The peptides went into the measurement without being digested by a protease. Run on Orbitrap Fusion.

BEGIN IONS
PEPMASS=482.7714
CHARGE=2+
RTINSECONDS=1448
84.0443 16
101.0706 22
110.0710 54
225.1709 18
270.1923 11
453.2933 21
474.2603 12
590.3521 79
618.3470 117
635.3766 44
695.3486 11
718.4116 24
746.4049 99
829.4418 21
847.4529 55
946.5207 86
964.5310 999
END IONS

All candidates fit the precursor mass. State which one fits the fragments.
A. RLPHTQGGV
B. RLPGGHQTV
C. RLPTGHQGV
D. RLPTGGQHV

Result: B, RLPGGHQTV. Compare the matched b and y ions: 3 for A, 5 for B, 3 for C and 3 for D.

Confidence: very high
Annotation: 695.3486 = y7 | 270.1923 = b2 +RL | 618.3470 = b6 | 746.4049 = b7 +Q | 847.4529 = b8 +T | 829.4418 = b8-18 | 590.3521 = a6 | 718.4116 = a7 | 474.2603 = p-17(2+) | 964.5310 = p | 84.0443 = imm. Q-17 | 101.0706 = imm. Q | 110.0710 = imm. H